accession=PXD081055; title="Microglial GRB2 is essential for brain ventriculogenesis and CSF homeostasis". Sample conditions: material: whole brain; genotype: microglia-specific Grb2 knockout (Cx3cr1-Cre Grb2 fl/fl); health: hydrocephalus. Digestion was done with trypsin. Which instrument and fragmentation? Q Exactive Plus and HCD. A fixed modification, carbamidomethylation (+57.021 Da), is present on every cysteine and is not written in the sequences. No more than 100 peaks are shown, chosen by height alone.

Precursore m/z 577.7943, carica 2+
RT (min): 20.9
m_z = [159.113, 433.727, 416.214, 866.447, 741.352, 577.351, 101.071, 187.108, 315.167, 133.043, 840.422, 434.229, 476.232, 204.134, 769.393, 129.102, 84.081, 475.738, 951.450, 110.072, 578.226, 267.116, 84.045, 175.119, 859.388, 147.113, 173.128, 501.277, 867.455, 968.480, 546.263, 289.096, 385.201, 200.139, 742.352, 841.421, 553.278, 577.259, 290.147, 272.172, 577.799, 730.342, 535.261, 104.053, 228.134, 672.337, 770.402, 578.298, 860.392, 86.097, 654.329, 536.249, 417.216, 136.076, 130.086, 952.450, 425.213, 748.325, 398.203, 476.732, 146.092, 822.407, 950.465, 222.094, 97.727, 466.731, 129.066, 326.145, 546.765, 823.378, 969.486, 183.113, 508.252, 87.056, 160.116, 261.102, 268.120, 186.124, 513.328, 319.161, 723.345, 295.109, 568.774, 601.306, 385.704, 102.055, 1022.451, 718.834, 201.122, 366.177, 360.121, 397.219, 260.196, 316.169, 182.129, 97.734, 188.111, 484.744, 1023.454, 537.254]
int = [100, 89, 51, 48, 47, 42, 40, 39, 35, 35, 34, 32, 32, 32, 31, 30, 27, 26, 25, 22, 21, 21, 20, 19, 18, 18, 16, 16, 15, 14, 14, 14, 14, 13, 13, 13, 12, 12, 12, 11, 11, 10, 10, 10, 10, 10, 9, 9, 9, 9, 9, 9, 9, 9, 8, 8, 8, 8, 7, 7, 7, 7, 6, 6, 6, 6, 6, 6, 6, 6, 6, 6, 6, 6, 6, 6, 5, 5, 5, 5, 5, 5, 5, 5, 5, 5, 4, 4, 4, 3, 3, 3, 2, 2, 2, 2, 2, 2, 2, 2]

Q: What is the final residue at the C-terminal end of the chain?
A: Lysine, i.e. K.

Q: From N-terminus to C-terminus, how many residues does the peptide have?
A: Residue count: 11.

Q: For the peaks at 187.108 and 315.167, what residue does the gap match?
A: Difference 128.059, in line with glutamine (Q) (residue mass 128.059).

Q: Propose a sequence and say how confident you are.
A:
* SVQVSTHPDGK (99%)

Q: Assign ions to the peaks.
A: 147.113 y1; 204.134 y2; 319.161 y3; 416.214 y4; 553.278 y5; 741.352 y7; 840.422 y8; 968.480 y9; 484.744 y9²⁺; 187.108 b2; 315.167 b3; 951.450 b9; 476.232 b9²⁺; 129.102 y1-H2O; 130.086 y1-NH3; 186.124 y2-H2O; 398.203 y4-H2O; 535.261 y5-H2O; 536.249 y5-NH3; 723.345 y7-H2O; 822.407 y8-H2O; 950.465 y9-H2O; 475.738 y9-H2O²⁺; 159.113 a2; 200.139 internal-VQ-CO; 228.134 internal-VQ; 326.145 internal-STH; 425.213 internal-VSTH; 84.045 Imm-Q-NH3; 84.081 Imm-K-NH3; 101.071 Imm-Q; 110.072 Imm-H; 160.116 a2 M+1; 188.111 b2 M+1; 316.169 b3 M+1; 417.216 y4 M+1; 476.732 b9²⁺ M+1; 537.254 y5-NH3 M+1; 742.352 y7 M+1; 841.421 y8 M+1; 952.450 b9 M+1; 969.486 y9 M+1

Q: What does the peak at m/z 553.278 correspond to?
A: The identity of the m/z 553.278 peak is y5: the last 5 residues (HPDGK), charge 1+.

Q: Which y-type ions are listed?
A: y1, y2, y3, y4, y5, y7, y8 and y9.